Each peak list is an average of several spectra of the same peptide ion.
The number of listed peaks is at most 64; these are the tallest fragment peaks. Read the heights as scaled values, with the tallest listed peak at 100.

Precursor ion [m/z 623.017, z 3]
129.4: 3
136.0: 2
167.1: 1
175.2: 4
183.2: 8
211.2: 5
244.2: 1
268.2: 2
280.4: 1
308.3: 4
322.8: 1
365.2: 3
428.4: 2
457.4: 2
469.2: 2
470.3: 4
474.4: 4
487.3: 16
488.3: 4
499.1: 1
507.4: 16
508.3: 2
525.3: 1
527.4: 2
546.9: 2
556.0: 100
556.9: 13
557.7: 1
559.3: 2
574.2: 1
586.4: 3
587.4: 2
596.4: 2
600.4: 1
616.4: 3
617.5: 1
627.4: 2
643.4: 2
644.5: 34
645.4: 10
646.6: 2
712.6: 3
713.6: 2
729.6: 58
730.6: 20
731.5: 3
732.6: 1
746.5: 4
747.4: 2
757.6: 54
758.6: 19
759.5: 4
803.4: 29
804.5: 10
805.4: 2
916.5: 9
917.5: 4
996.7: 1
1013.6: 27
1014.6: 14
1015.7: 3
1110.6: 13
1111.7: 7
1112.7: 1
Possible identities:
1. RVAFIGIPPIGC(+57.02)VPSQR | 0.99
Chemical formula: C84H139N25O21S
Share of listed intensity explained: 80%
Order not shown by the fragments: R1-F4, P14-Q16
What each peak is: 556.0 is y10(2+), 729.6 is a7, 757.6 is b7, 644.5 is b6, 803.4 is y7, 1013.6 is y9, 758.6 is b7 isotope, 487.3 is y4, 507.4 is y9(2+), 1014.6 is y9 isotope, 1110.6 is y10, 645.4 is b6 isotope, 804.5 is y7 isotope, 916.5 is y8, 1111.7 is y10 isotope, 917.5 is y8 isotope, 175.2 is y1, 746.5 is y6, 488.3 is y4 isotope, 470.3 is y4-NH3, 474.4 is b4, 586.4 is y5, 616.4 is a6, 587.4 is b5, 747.4 is y6 isotope

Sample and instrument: The sample was prepared from Zea mays. MS2 fragmentation method: HCD. Fragment m/z values are accurate only to about 0.5.